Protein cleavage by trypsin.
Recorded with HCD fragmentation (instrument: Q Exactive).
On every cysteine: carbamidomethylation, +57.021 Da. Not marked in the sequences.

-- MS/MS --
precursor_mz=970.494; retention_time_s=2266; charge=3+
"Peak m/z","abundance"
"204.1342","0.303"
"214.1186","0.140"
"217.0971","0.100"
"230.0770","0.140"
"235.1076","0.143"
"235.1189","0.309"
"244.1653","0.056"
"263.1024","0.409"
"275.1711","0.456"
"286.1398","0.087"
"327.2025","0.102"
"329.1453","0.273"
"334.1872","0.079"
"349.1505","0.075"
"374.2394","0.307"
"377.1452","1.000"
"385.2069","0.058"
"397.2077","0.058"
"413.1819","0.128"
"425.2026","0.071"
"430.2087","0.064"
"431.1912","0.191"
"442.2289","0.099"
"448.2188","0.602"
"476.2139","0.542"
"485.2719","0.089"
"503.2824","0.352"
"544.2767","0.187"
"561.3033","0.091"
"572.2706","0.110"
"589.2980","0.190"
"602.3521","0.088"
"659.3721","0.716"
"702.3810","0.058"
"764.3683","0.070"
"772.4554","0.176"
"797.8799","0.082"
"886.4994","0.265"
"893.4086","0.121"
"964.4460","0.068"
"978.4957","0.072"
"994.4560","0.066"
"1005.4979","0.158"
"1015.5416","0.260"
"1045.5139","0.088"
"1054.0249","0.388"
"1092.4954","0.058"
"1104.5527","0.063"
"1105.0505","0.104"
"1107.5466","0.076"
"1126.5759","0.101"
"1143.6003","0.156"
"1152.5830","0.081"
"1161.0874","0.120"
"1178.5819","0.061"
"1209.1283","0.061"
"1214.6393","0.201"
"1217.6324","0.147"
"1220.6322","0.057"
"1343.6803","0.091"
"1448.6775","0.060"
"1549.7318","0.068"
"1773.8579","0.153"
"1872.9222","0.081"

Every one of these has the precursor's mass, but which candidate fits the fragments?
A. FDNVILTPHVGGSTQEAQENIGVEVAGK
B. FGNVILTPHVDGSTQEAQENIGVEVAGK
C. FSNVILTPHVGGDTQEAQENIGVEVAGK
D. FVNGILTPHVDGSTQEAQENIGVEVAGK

A; FDNVILTPHVGGSTQEAQENIGVEVAGK.

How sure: very high, 99%
Assigned peaks:
* 204.1342 = y2
* 275.1711 = y3
* 374.2394 = y4
* 503.2824 = y5
* 602.3521 = y6
* 659.3721 = y7
* 772.4554 = y8
* 886.4994 = y9
* 1015.5416 = y10
* 1143.6003 = y11
* 1214.6393 = y12
* 1343.6803 = y13
* 1773.8579 = y18
* 1872.9222 = y19
* 1005.4979 = y20++
* 1054.0249 = y21++
* 1104.5527 = y22++
* 1161.0874 = y23++
* 1217.6324 = y24++
* 263.1024 = b2
* 377.1452 = b3
* 476.2139 = b4
* 589.2980 = b5
* 702.3810 = b6
* 485.2719 = y5-H2O
* 1126.5759 = y11-NH3
* 1045.5139 = y21-NH3++
* 1152.5830 = y23-NH3++
* 1209.1283 = y24-NH3++
* 572.2706 = b5-NH3
* 235.1076 = a2
* 349.1505 = a3
* 448.2188 = a4
* 561.3033 = a5
* 214.1186 = int NV
* 230.0770 = int DN
* 235.1189 = int PH
* 286.1398 = int GVE
* 327.2025 = int NVI
* 329.1453 = int DNV
* 334.1872 = int PHV
* 385.2069 = int GVEV
* 442.2289 = int DNVI
* 1105.0505 = y22++ M+1